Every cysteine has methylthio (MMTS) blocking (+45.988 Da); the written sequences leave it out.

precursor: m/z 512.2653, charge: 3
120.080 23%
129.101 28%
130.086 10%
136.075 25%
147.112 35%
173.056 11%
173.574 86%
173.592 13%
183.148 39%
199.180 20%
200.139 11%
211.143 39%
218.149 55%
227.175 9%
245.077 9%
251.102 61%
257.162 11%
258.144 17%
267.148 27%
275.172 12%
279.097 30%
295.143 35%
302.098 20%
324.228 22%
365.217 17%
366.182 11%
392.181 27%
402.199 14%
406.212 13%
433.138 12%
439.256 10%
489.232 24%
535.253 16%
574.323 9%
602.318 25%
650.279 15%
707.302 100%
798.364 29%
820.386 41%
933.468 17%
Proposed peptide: DYLPILLGDEMQK - 0.99
Modifications: none | Error: -0.5 ppm | Intensity explained: 68% | Cleavages seen: 11 of 12 | Neutral mass: 1533.774 Da | Stretches of unproven order: D1-Y2
Peak labels: 129.101 is y1-H2O | 130.086 is y1-NH3 | 136.075 is immonium Y | 147.112 is y1 | 173.056 is int. GD | 183.148 is int. LP-CO | 199.180 is int. IL-CO | 211.143 is int. LP | 227.175 is int. IL | 245.077 is int. DE | 251.102 is a2 | 257.162 is y2-H2O | 258.144 is y2-NH3 | 275.172 is y2 | 279.097 is b2 | 302.098 is int. GDE | 324.228 is int. LPI | 392.181 is b3 | 406.212 is y3 | 433.138 is int. GDEM | 489.232 is b4 | 535.253 is y4 | 574.323 is a5 | 602.318 is b5 | 650.279 is y5 | 707.302 is y6 | 820.386 is y7 | 933.468 is y8

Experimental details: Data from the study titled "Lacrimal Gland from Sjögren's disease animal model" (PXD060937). Sample organism: Mus musculus. The study compares the lacrimal gland proteome of a mouse model of Sjögren's disease and aqueous-deficient dry eye with wild-type control mice. Lacrimal glands from 38-week-old male NOD-derived NOR/LtJ mice and age- and sex-matched BALB/c controls were analysed by label-free quantitative proteomics. Experimental condition: material: lacrimal gland; strain: BALB/c; health: healthy control; time: 38 weeks of age; extract: urea lysate, S-Trap tryptic digest. Digest: trypsin. The instrument in this experiment was Orbitrap Fusion ETD; ions were fragmented by HCD.